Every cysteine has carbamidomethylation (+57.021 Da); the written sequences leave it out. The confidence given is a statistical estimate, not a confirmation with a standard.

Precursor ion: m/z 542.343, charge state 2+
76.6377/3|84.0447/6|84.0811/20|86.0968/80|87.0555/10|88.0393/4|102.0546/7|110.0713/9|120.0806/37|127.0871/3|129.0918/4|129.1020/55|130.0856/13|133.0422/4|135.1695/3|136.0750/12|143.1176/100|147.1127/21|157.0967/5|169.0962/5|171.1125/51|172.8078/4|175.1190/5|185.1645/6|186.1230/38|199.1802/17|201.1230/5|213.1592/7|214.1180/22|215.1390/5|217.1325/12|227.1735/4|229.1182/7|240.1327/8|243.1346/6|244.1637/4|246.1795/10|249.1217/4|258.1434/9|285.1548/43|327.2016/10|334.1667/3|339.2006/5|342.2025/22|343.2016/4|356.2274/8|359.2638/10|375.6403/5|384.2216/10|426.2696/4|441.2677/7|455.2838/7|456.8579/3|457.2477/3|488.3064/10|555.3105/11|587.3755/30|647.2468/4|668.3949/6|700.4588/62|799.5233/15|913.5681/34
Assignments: 147.1127 is y1; 246.1795 is y2; 359.2638 is y3; 488.3064 is y4; 587.3755 is y5; 700.4588 is y6; 799.5233 is y7; 913.5681 is y8; 171.1125 is b2; 285.1548 is b3; 384.2216 is b4; 129.1020 is y1-18; 130.0856 is y1-17; 143.1176 is a2; 356.2274 is a4; 185.1645 is VI-28 internal; 186.1230 is VN-28 internal; 201.1230 is VE-28 internal; 213.1592 is VI internal; 214.1180 is VN internal; 215.1390 is EI-28 internal; 229.1182 is VE internal; 243.1346 is EI internal; 327.2016 is NVI internal; 342.2025 is IVE internal; 426.2696 is VNVI internal; 441.2677 is VIVE internal; 455.2838 is IVEI internal; 84.0447 is imm E-18; 84.0811 is imm K-17; 86.0968 is imm L/I; 87.0555 is imm N; 102.0546 is imm E
Ranking:
  AVNVIVEIVK: 99%
Modifications: none; Calculated mass: 1082.6699 Da; Matched intensity: 79%; Precursor neutral mass: 1082.671 Da

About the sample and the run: The sample was taken from Bacillus atrophaeus ATCC 9372. Digestion of the proteins employed trypsin. The mass spectrometer was Q Exactive HF.